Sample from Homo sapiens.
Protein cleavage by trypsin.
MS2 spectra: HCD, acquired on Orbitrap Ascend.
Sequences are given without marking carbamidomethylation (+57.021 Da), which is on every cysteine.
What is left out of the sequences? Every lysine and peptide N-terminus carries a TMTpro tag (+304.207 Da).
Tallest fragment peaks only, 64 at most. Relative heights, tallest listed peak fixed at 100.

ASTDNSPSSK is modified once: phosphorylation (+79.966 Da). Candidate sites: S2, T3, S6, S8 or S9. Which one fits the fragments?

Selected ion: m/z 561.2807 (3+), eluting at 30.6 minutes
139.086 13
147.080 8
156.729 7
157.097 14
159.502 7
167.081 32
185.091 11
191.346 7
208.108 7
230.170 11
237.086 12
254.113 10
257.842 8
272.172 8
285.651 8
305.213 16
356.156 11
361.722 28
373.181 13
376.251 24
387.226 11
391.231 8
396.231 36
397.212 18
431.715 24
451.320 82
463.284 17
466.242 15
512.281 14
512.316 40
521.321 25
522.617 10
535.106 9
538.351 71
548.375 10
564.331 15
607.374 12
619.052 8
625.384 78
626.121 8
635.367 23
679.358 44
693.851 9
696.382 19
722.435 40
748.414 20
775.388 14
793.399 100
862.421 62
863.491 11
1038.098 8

The site turns out to be S6: ASTDNS[Phospho]PSSK. Evidence: y4++ at 361.722, y3+ at 625.384 and y4+ at 722.435. Fits S6. Does not fit S8. The evidence from b3+ at 564.331, b4+ at 679.358 and b5+ at 793.399 fits S6 and not T3. Supporting ion data: y2+ at 538.351, y3+ at 625.384 and y4+ at 722.435. Fit: S6, not S9.

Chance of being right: 0.99
Ions assigned: {"793.399": "b5+", "451.320": "y1+", "625.384": "y3+", "538.351": "y2+", "862.421": "b6-H3PO4+", "679.358": "b4+", "722.435": "y4+", "396.231": "y5-H3PO4++", "167.081": "internal-PS-H2O", "361.722": "y4++", "521.321": "y2-NH3+", "376.251": "b1+", "463.284": "b2+", "305.213": "whole tag", "564.331": "b3+", "157.097": "internal-PS-CO", "775.388": "b5-H2O+", "607.374": "y3-H2O+", "185.091": "internal-PS"}